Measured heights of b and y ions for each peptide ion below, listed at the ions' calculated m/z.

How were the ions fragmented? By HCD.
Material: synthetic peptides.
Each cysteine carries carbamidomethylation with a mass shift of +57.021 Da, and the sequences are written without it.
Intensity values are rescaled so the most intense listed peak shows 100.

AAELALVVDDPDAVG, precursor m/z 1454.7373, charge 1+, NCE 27
272.124 3 b3
385.208 10 b4
456.245 41 b5
458.225 13 y5
569.329 73 b6
573.251 2 y6
668.398 100 b7
767.466 35 b8
787.347 8 y8
882.493 7 b9
886.415 7 y9
997.520 20 b10
999.499 2 y10
1209.600 4 b12
1280.637 15 b13
1379.705 10 b14

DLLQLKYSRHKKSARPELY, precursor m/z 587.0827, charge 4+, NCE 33
182.081 54 y1
229.118 42 b2
295.165 4 y2
342.202 7 b3
470.261 2 b4
482.267 3 y8²⁺
504.300 5 b12³⁺
533.311 2 b13³⁺
545.630 2 y13³⁺
546.314 6 y9²⁺
559.322 3 b9²⁺
588.329 7 y14³⁺
609.023 8 b15³⁺
614.844 2 y10²⁺
626.023 20 y15³⁺
641.374 1 b16³⁺
668.709 23 y16³⁺
677.362 2 y5
684.388 26 b17³⁺
691.899 3 b11²⁺
692.894 2 y11²⁺
706.404 100 y17³⁺
722.083 13 b18³⁺
736.410 7 y12²⁺
744.099 2 y18³⁺
748.399 4 y6
817.942 16 y13²⁺
835.431 12 y7
874.503 1 b7
881.989 16 y14²⁺
913.031 1 b15²⁺
938.531 16 y15²⁺
963.526 5 y8
1002.560 2 y16²⁺

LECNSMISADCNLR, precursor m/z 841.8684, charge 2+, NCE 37
175.119 20 y1
243.134 16 b2
288.203 15 y2
402.246 2 y3
403.165 7 b3
562.277 44 y4
677.304 14 y5
748.341 18 y6
835.373 100 y7
948.457 54 y8
1079.497 30 y9
1166.529 24 y10
1280.572 14 y11
1440.603 3 y12

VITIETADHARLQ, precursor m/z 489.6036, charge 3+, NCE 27
147.076 5 y1
213.160 19 b2
260.160 4 y2
312.682 2 y5²⁺
314.207 3 b3
416.262 2 y3
456.238 7 y8²⁺
487.299 3 y4
520.760 19 y9²⁺
577.302 14 y10²⁺
624.358 6 y5
627.826 100 y11²⁺
684.367 11 y12²⁺
739.385 4 y6
810.422 4 y7
911.469 6 y8
1040.512 10 y9

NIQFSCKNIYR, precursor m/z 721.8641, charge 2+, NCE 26
175.119 12 y1
228.134 38 b2
338.182 15 y2
356.193 44 b3
451.266 5 y3
470.737 1 y7²⁺
503.261 13 b4
544.271 12 y8²⁺
565.309 19 y4
590.293 2 b5
608.301 100 y9²⁺
664.843 33 y10²⁺
693.404 8 y5
853.435 20 y6
878.419 2 b7
940.467 67 y7
1087.535 85 y8
1105.546 6 b9
1215.594 74 y9
1268.609 2 b10

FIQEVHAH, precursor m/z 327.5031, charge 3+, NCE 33
156.077 100 y1
182.590 19 y3²⁺
227.114 56 y2
232.124 6 y4²⁺
364.173 37 y3
463.241 14 y4
592.284 10 y5
720.342 4 y6

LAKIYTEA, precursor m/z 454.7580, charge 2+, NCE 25
185.128 47 b2
219.098 19 y2
313.223 12 b3
320.145 19 y3
345.713 15 b6²⁺
410.234 35 b7²⁺
426.307 26 b4
483.209 9 y4
589.371 32 b5
596.293 4 y5
690.419 64 b6
724.388 100 y6
795.425 87 y7
819.461 56 b7

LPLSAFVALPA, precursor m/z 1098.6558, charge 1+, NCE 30
187.108 12 y2
211.144 22 b2
324.228 13 b3
411.260 14 b4
482.297 25 b5
629.366 39 b6
728.434 42 b7
799.471 100 b8
912.555 15 b9